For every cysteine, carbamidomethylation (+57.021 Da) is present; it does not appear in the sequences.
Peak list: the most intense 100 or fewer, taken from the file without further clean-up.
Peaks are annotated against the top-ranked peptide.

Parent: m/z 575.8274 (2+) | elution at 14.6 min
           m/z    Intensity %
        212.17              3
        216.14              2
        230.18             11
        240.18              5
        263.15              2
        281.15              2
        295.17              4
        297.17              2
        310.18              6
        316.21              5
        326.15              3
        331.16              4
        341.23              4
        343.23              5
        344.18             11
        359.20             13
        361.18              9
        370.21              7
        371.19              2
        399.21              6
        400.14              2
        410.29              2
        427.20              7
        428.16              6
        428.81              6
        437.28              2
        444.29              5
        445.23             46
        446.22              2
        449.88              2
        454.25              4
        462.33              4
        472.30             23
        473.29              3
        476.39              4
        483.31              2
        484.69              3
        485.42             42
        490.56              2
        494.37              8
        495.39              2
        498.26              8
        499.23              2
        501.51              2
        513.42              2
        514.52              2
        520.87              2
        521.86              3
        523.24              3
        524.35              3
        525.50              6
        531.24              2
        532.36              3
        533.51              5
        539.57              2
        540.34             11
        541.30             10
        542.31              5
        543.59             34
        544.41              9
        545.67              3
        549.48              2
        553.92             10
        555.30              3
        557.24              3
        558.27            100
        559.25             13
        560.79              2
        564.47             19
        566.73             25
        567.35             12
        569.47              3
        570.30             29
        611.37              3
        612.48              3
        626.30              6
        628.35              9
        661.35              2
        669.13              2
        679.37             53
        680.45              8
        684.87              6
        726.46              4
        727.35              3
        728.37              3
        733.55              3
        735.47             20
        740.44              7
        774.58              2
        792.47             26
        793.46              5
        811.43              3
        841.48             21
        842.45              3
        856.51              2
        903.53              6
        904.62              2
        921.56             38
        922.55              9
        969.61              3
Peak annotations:
ion	m/z
y2 +KY	310.18
y6	679.37
y7 +L	792.47
y8 +E	921.56
b2 +TK	230.18
b3 +E	359.20
b4 +L	472.30
b5 +P	569.47
b8 +SGK	841.48
b9 +K	969.61
b9(2+)	485.42
y6-H2O	661.35
y8-H2O	903.53
b2-H2O	212.17
b3-H2O	341.23
b4-H2O	454.25
a3	331.16
a4	444.29
a6	628.35
prec-H2O(2+)	566.73
b4 13C	473.29
y6 13C	680.45
y7 13C	793.46
b8 13C	842.45
y8-H2O 13C	904.62
y8 13C	922.55
Possible peptides:
- TKELPSGKKY | secure
Formula: C52H87N13O16; Monoisotopic mass: 1149.6394 Da; Error: +0.8 ppm; Bond coverage: 6 of 9; Protein: Peroxiredoxin-6 (PRDX6, P30041); Taxon: Homo sapiens; Observed mass: 1149.640 Da; Order taken from the database: T1-K2, S6-K8

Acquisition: The biological source of the sample is Homo sapiens. Experimental condition: method: Orbitrap Fusion Lumos, chymotrypsin digest, CID. The peptides result from digestion with chymotrypsin. Ion dissociation was performed by CID. Fragment tolerance: 0.5 m/z.